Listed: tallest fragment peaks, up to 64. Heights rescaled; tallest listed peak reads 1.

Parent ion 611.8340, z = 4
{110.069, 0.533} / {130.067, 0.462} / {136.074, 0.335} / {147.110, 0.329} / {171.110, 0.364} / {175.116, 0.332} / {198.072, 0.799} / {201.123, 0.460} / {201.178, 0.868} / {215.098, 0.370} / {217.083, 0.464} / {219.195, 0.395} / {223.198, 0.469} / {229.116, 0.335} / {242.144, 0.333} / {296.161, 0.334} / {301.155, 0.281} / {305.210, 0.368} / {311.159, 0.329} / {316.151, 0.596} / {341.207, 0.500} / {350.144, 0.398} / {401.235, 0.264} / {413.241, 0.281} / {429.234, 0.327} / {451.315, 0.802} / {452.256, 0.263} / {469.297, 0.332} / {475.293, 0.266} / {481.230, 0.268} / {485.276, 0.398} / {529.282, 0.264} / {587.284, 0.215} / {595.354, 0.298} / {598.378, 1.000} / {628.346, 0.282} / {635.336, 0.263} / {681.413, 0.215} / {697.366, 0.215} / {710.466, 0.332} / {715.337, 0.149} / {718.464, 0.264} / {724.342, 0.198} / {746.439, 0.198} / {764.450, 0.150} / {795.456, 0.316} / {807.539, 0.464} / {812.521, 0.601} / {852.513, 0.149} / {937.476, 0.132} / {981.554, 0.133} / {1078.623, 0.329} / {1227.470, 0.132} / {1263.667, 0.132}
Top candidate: TDVIQALGGVEGILEHTLFK[iTRAQ8plex]
Posterior probability: 99%
Also possible: none in contention
Modifications: an iTRAQ 8-plex tag on K20; Molecular formula: C104[13C]7H182N27[15N]O33; Mass error: -22.9 ppm; Matched intensity: 34%; Bonds covered: 11 of 19; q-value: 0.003; Neutral mass: 2443.307 Da
Labelled peaks:
110.069	H immonium
217.083	b2
305.210	whole tag
316.151	b3
401.235	a4
413.241	internal EGIL
429.234	b4
451.315	y1
475.293	y5²⁺
598.378	y2
628.346	b6
681.413	y9²⁺
795.456	y11²⁺
812.521	y4
1078.623	y6

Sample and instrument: Sample source (organism): Arachis hypogaea. Experimental condition: run type: fraction series; material: shell; extract: high-pH reversed-phase peptide fraction; itraq channels: mixed treatment conditions. For digestion, trypsin was used. For these measurements the instrument was TripleTOF 5600.